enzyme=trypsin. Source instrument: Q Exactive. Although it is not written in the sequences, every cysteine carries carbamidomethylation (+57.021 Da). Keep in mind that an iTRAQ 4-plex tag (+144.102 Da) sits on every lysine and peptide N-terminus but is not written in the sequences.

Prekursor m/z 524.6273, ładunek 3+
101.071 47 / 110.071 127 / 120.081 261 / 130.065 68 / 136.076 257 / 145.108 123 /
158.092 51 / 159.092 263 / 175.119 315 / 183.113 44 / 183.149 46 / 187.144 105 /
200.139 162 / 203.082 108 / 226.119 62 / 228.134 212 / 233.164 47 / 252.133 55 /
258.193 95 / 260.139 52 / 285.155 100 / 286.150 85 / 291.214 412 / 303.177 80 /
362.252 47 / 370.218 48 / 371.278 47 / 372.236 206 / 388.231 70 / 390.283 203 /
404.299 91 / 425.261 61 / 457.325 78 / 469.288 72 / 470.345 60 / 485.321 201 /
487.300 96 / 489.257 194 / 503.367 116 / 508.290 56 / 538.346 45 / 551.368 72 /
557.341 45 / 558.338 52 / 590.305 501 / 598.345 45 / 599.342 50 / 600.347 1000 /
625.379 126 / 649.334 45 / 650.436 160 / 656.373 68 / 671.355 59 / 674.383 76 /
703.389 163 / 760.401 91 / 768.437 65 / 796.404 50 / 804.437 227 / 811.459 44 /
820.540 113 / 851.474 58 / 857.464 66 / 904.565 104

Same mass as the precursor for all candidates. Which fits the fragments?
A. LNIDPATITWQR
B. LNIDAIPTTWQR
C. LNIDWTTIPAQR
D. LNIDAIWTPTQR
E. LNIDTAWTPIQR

Option A: LNIDPATITWQR. The number of matched b and y ions is 11 for A, 8 for B, 6 for C, 6 for D and 6 for E.

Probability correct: 99%
Matched peaks: immonium Q (101.071), whole tag (145.108), y1-NH3 (158.092), immonium W (159.092), y1 (175.119), int. NI-CO (200.139), int. NI (228.134), b1 (258.193), y2-NH3 (286.150), y2 (303.177), b2 (372.236), a3 (457.325), b3 (485.321), y3 (489.257), y4 (590.305), b4 (600.347), y11-NH3^2+ (649.334), y5 (703.389), b6 (768.437), y6 (804.437), b7-H2O (851.474), y7-H2O (857.464)